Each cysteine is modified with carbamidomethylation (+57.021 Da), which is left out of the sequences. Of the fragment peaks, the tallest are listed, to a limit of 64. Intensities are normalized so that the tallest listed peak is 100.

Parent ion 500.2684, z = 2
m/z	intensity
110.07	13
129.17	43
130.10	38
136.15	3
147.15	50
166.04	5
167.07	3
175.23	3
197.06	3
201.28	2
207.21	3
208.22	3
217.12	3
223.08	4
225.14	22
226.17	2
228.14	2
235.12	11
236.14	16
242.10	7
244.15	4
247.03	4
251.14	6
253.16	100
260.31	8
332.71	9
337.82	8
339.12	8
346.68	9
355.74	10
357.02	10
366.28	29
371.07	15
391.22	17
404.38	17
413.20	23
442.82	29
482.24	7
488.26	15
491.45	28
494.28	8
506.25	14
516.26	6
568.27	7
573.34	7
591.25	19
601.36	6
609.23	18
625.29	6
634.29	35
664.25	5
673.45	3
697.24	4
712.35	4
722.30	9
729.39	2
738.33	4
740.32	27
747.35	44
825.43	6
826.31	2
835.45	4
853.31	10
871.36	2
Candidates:
  DHIKDMIK (0.99)
Mods: none
Theoretical neutral mass: 998.5219 Da
Error: +0.3 ppm
Cleavages seen: 7 of 7
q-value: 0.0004
Marked peaks: 147.15 = y1, 260.31 = y2, 391.22 = y3, 506.25 = y4, 634.29 = y5, 747.35 = y6, 442.82 = y7 2+, 253.16 = b2, 366.28 = b3, 494.28 = b4, 609.23 = b5, 740.32 = b6, 853.31 = b7, 129.17 = y1-H2O, 242.10 = y2-H2O, 488.26 = y4-H2O, 729.39 = y6-H2O, 235.12 = b2-H2O, 591.25 = b5-H2O, 722.30 = b6-H2O, 835.45 = b7-H2O, 225.14 = a2, 712.35 = a6, 825.43 = a7, 491.45 = parent-H2O 2+, 110.07 = imm. H

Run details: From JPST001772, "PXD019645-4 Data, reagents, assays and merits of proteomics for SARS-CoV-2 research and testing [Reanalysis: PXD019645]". The proteins underwent trypsin digestion. Mass spectrometer: Orbitrap Fusion Lumos. Fragment masses are of low resolution, good to about 0.5 m/z.